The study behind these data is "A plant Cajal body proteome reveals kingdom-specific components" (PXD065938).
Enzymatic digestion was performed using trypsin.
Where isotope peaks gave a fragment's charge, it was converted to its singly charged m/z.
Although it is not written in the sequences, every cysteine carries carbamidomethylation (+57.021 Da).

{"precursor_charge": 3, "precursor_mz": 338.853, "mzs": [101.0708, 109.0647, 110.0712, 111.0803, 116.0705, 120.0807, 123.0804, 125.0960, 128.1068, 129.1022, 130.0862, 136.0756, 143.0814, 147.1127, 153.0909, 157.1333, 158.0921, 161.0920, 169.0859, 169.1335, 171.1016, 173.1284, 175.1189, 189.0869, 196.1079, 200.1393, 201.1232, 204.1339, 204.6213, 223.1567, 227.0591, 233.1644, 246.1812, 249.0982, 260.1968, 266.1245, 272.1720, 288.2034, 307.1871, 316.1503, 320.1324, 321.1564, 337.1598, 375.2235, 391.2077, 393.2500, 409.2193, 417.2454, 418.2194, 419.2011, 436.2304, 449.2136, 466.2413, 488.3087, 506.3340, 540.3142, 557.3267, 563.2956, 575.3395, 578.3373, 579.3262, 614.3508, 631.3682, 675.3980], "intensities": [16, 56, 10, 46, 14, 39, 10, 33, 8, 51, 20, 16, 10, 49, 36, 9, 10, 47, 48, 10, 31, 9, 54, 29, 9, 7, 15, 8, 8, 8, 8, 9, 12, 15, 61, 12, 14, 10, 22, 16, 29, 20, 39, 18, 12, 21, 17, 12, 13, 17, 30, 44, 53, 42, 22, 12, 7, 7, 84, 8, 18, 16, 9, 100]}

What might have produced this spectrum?
QHAVLQYR, confident

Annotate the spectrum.
a1+ 101.0708 | imm. H 110.0712 | imm. Y 136.0756 | y1-NH3+ 158.0921 | b3++ 169.0859 | y1+ 175.1189 | b2-NH3+ 249.0982 | b2+ 266.1245 | b3-NH3+ 320.1324 | y2-NH3+ 321.1564 | b3+ 337.1598 | y6++ 375.2235 | b4-H2O+ 418.2194 | b4-NH3+ 419.2011 | b4+ 436.2304 | y3-NH3+ 449.2136 | y3+ 466.2413 | y4+ 579.3262

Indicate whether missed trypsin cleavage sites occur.
None.

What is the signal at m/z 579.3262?
That peak, m/z 579.3262, is y4+: the last 4 residues (LQYR), charge 1+.

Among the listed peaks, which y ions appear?
y1, y3, y4 and y6.